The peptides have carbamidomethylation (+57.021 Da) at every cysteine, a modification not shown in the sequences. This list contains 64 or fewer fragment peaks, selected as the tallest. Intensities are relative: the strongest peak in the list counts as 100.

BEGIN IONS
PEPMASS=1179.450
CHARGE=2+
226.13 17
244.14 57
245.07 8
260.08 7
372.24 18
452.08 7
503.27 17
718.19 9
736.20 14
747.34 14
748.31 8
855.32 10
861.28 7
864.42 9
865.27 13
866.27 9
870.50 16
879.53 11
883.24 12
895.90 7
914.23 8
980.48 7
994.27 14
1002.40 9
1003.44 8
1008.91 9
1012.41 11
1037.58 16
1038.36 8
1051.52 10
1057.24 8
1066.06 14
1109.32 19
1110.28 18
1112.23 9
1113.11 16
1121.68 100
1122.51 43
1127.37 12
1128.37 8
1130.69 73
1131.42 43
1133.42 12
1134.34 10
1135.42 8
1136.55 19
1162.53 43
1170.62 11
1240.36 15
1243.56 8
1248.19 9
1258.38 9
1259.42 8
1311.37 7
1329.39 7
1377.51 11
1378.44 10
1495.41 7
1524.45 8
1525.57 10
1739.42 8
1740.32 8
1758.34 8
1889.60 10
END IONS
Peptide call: EGPGEEHFEDMAS[Phospho]DEDMKPK (high)
Calculated monoisotopic mass: 2356.8865 Da | Protein match: AT-rich interactive domain-containing protein 3A (ARID3A, Q99856) | Protein positions: 107-126 | Observed mass: 2356.885 Da | Order taken from the database: E1-H7, A12-D14, E15-D16, P19-K20
Labelled peaks: 226.13 is y2-H2O; 244.14 is y2; 372.24 is y3; 452.08 is b5-H2O; 503.27 is y4; 718.19 is b7-H2O; 736.20 is b7; 747.34 is y6; 748.31 is y6 iso1; 855.32 is a8; 865.27 is b8-H2O; 866.27 is b8-H2O iso1; 879.53 is b16-H3PO4^2; 883.24 is b8; 895.90 is y15-H3PO4^2; 994.27 is b9-H2O; 1002.40 is y9-H3PO4; 1008.91 is b18-H3PO4^2; 1012.41 is b9; 1037.58 is y18-H3PO4^2; 1066.06 is y19-H3PO4^2; 1109.32 is b10-H2O; 1127.37 is b10; 1128.37 is b10 iso1; 1130.69 is prec-H3PO4^2; 1133.42 is y10-H3PO4; 1134.34 is y10-H3PO4 iso1; 1170.62 is prec-H2O^2; 1240.36 is b11-H2O; 1258.38 is b11; 1259.42 is b11 iso1; 1311.37 is b12-H2O; 1377.51 is y12-H3PO4; 1378.44 is y12-H3PO4 iso1; 1524.45 is y13-H3PO4

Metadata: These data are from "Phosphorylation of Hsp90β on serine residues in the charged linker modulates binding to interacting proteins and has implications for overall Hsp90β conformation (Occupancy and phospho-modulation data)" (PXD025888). This one is from Homo sapiens. What were the spectra measured on? Orbitrap Fusion. Low-resolution MS/MS; allow 0.5 m/z on fragment masses.